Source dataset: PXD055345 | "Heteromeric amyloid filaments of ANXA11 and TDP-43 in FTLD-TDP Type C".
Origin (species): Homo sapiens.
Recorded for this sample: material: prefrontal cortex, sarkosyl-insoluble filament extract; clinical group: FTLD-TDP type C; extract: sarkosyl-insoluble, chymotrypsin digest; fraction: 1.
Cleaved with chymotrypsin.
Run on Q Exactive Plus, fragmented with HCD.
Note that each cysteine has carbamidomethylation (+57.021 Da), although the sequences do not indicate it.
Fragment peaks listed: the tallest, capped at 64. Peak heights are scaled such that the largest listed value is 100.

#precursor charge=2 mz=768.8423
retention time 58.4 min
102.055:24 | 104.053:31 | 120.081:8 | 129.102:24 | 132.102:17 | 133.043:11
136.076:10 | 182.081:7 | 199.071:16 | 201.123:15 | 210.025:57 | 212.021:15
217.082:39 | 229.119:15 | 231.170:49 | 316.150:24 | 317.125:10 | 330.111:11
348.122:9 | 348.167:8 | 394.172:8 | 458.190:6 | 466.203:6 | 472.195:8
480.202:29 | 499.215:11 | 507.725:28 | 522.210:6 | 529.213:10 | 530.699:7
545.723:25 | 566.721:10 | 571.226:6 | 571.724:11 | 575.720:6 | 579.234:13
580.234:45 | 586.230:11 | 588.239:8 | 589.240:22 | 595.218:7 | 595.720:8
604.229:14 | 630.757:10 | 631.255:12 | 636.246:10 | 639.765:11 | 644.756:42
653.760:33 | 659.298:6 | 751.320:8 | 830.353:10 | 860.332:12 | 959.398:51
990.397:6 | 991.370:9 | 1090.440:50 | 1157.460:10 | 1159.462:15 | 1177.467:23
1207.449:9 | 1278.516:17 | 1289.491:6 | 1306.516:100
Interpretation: VGCGERGNEMSEVL
Match confidence: 0.99
Modified residues: only the fixed ones | Chemical formula: C60H101N19O24S2 | Theoretical neutral mass: 1535.6708 Da | Precursor mass error: -0.5 ppm | Explained intensity: 67% | Backbone bonds with an ion: 8 of 13 | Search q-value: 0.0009 | Protein: V-type proton ATPase catalytic subunit A (ATP6V1A, P38606) | Species: Homo sapiens | Neutral mass: 1535.670 Da | Residues the ladder does not order: V1-C3, G4-R6, G7-N8
Peak assignments:
132.102: y1
231.170: y2
317.125: b3
659.298: b6
830.353: b8
959.398: b9
480.202: b9^2
1090.440: b10
545.723: b10^2
1177.467: b11
589.240: b11^2
1306.516: b12
653.760: b12^2
1159.462: b11-18
580.234: b11-18^2
1289.491: b12-17
644.756: b12-18^2
129.102: a2
1278.516: a12
199.071: internal-SE-18
201.123: internal-EV-28
217.082: internal-SE
229.119: internal-EV
316.150: internal-SEV
330.111: internal-EMS-18
348.122: internal-EMS
102.055: immonium E
104.053: immonium M
133.043: immonium C(cam)